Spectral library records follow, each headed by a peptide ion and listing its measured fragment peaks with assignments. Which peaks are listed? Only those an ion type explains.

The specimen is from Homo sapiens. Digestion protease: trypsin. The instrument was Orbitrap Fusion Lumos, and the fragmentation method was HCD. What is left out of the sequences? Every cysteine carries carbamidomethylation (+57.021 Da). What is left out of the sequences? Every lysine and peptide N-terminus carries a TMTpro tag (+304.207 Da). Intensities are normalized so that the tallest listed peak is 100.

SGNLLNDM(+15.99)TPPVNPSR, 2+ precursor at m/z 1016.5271
175.118	2	y1
305.214	4	cleaved tag
341.194	2	y3-H2O
359.203	8	y3
392.245	5	b1
408.223	2	internal PPVN
456.220	2	y4-NH3
473.246	2	y4
563.311	7	b3
648.402	3	a4
669.366	4	y6
676.395	9	b4
749.392	4	y7-NH3
766.419	27	y7
789.478	10	b5
850.442	2	y8-NH3
867.467	4	y8
903.520	4	b6
950.503	14	y9-CH4SO
984.526	100	p-CH4SO(2+)
990.554	3	a7
1007.522	5	p-H2O(2+)
1014.502	6	y9
1018.549	13	b7
1065.530	4	y10-CH4SO
1179.573	6	y11-CH4SO
1202.631	8	b9-CH4SO
1243.577	3	y11
1266.631	6	b9
1292.656	5	y12-CH4SO
1356.661	4	y12
1405.742	3	y13-CH4SO
1576.812	5	y15-CH4SO
ID confidence: 0.99